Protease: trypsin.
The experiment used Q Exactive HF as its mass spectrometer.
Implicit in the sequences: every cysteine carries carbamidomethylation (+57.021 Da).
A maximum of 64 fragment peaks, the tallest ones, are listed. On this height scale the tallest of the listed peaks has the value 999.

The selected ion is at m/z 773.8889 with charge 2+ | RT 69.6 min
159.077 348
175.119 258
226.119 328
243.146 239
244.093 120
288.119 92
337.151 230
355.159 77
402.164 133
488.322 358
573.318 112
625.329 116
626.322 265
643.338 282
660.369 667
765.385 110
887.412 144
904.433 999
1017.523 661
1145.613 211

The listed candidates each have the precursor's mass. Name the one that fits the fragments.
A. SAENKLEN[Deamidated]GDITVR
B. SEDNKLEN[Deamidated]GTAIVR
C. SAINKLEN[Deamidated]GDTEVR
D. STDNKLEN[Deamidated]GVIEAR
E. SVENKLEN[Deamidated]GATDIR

A, that is, SAENKLEN[Deamidated]GDITVR. b and y ions matched in the spectrum: 12 for A, 1 for B, 2 for C, 1 for D and 1 for E.

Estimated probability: 99%
Ion assignments:
b2+ 159.077
y1+ 175.119
NK internal 243.146
EN internal 244.093
b3+ 288.119
b4+ 402.164
y4+ 488.322
y10++ 573.318
b6-H2O+ 625.329
b6-NH3+ 626.322
b6+ 643.338
y6+ 660.369
precursor-NH3++ 765.385
b8+ 887.412
y8+ 904.433
y9+ 1017.523
y10+ 1145.613